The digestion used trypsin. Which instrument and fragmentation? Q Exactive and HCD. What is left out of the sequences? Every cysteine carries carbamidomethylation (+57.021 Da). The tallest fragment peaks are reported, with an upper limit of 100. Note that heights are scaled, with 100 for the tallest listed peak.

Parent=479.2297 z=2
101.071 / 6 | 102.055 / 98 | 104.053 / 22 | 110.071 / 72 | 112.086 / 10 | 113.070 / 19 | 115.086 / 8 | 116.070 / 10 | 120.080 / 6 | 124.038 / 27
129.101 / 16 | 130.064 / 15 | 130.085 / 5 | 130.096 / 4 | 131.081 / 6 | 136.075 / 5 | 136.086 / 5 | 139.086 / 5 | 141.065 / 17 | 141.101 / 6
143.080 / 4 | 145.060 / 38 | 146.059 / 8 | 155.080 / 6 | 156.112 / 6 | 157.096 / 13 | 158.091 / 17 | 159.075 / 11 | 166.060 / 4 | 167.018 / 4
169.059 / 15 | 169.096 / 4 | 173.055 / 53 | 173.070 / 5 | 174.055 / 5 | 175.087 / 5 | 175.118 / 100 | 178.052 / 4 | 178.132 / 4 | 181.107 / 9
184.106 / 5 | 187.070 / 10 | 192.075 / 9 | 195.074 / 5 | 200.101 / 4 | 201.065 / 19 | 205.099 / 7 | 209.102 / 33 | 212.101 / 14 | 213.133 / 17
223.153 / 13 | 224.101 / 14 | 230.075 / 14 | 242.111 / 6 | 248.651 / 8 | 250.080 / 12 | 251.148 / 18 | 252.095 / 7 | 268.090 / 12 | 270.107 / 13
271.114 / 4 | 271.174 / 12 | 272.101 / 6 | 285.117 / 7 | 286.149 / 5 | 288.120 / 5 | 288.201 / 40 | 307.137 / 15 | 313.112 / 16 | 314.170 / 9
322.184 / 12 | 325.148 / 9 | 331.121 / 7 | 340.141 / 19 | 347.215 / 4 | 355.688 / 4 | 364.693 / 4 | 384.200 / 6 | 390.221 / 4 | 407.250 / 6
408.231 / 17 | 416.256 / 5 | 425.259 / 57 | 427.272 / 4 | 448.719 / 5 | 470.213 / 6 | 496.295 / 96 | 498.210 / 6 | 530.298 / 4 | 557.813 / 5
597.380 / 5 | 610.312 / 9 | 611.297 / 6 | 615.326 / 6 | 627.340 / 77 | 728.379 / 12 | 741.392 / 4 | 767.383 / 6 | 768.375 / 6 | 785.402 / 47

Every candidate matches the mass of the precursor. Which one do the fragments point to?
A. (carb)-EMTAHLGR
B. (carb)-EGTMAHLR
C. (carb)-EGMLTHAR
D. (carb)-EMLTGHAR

B.

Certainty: 0.90
Peak annotations:
- 175.118: y1
- 288.201: y2
- 425.259: y3
- 496.295: y4
- 248.651: y4^2+
- 627.340: y5
- 314.170: y5^2+
- 728.379: y6
- 364.693: y6^2+
- 785.402: y7
- 173.055: b1
- 230.075: b2
- 331.121: b3
- 158.091: y1-NH3
- 271.174: y2-NH3
- 407.250: y3-H2O
- 408.231: y3-NH3
- 610.312: y5-NH3
- 355.688: y6-H2O^2+
- 768.375: y7-NH3
- 384.200: y7-H2O^2+
- 313.112: b3-H2O
- 145.060: a1
- 131.081: internal GT-CO
- 141.065: internal GT-H2O
- 159.075: internal GT
- 181.107: internal AH-CO
- 209.102: internal AH
- 223.153: internal HL-CO
- 251.148: internal HL
- 322.184: internal AHL
- 340.141: internal MAH
- 102.055: imm(E)
- 104.053: imm(M)
- 110.071: imm(H)
- 112.086: imm(R-NH3)